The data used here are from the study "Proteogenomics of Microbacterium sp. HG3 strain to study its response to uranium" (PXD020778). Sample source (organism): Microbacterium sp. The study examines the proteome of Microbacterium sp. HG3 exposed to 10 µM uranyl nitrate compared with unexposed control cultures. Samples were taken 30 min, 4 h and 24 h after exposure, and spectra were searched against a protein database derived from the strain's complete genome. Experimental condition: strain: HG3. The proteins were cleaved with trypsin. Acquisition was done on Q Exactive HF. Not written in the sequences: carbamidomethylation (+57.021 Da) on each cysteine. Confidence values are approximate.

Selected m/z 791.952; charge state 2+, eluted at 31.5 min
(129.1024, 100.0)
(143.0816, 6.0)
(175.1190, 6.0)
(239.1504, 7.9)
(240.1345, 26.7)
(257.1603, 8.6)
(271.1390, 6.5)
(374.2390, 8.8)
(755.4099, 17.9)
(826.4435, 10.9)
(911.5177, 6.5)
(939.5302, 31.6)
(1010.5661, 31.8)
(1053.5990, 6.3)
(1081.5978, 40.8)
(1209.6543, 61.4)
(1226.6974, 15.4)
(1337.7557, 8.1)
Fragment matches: y4 = 374.24, b7 = 755.41, b8 +A = 826.44, b9 +I = 939.53, b10 +A = 1010.57, b11 +A = 1081.60, b12 +Q = 1209.65, b13 +K = 1337.76, AA internal = 143.08, QK internal = 257.16, AAQ internal = 271.14
Match: LVRAEADAIAAQKVGA (highly likely)
Elemental formula: C68H119N21O22
Calculated mass: 1581.8839 Da
Explained intensity: 58%
Bonds covered: 7 of 15
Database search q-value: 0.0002
Neutral mass: 1581.889 Da
Order not shown by the fragments: L1-D7, V14-A16